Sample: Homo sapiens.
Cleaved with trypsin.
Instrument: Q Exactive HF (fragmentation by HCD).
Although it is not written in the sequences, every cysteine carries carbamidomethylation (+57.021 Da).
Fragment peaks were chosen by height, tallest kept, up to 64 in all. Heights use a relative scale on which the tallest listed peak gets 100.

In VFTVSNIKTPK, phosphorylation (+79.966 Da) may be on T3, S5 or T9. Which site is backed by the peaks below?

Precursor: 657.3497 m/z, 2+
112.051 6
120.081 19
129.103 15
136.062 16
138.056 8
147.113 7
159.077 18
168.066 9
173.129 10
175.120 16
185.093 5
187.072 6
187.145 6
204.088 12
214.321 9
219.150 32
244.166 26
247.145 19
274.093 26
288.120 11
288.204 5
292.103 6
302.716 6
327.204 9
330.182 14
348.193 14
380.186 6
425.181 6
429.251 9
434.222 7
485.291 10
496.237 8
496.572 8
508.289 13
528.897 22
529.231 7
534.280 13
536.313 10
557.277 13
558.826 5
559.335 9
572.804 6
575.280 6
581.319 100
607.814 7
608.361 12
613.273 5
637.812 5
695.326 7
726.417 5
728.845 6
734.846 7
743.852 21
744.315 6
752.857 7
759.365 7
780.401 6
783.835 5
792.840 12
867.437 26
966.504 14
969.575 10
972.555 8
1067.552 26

The modification lies on T9, hence VFTVSNIKT(ph)PK. It is T9, and not S5, that fits y3 at 425.181 and y6 at 780.401. Putting the modification on T9 matches b3 at 348.193, y7 at 867.437 and y8 at 966.504; putting it on T3 does not.

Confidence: 99%
Fragment matches: 120.081 imm(F), 129.103 y1-H2O, 147.113 y1, 219.150 a2, 244.166 y2, 247.145 b2, 327.204 y3-H3PO4, 330.182 b3-H2O, 348.193 b3, 425.181 y3, 429.251 b4-H2O, 434.222 y7²⁺, 485.291 y9-H3PO4²⁺, 534.280 y9²⁺, 558.826 y10-H3PO4²⁺, 607.814 y10²⁺, 608.361 precursor-H3PO4²⁺, 780.401 y6, 867.437 y7, 966.504 y8, 969.575 y9-H3PO4, 972.555 b9-H3PO4, 1067.552 y9